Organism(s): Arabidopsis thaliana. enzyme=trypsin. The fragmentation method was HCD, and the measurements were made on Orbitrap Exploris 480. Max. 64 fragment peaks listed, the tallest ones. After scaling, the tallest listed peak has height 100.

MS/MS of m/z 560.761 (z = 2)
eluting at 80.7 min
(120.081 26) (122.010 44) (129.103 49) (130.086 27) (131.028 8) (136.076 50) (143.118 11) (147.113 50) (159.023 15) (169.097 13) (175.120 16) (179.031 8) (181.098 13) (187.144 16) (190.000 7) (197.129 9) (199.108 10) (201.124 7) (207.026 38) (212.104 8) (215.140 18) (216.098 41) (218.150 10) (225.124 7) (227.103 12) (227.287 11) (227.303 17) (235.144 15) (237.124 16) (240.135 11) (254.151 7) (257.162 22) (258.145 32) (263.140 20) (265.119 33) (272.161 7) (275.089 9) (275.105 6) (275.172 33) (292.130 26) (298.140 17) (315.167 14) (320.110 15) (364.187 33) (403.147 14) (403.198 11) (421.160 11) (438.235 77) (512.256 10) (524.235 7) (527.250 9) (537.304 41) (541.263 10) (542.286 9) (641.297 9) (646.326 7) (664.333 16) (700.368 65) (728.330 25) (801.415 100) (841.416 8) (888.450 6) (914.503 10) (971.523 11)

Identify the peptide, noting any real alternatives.
C[Methylthio]GLTYVYQK
ID confidence: very strong, 99%

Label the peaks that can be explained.
147.113: y1+ | 275.172: y2+ | 438.235: y3+ | 537.304: y4+ | 700.368: y5+ | 801.415: y6+ | 914.503: y7+ | 971.523: y8+ | 207.026: b2+ | 320.110: b3+ | 421.160: b4+ | 129.103: y1-H2O+ | 130.086: y1-NH3+ | 257.162: y2-H2O+ | 258.145: y2-NH3+ | 403.147: b4-H2O+ | 122.010: a1+ | 179.031: a2+ | 187.144: internal-LT-CO | 197.129: internal-LT-H2O | 215.140: internal-LT | 235.144: internal-YV-CO | 237.124: internal-TY-CO | 254.151: internal-GLT-H2O | 263.140: internal-YV | 265.119: internal-TY | 272.161: internal-GLT | 292.130: internal-YQ | 364.187: internal-TYV | 527.250: internal-TYVY | 136.076: immonium Y

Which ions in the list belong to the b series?
b2, b3 and b4.

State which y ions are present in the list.
y1, y2, y3, y4, y5, y6, y7 and y8.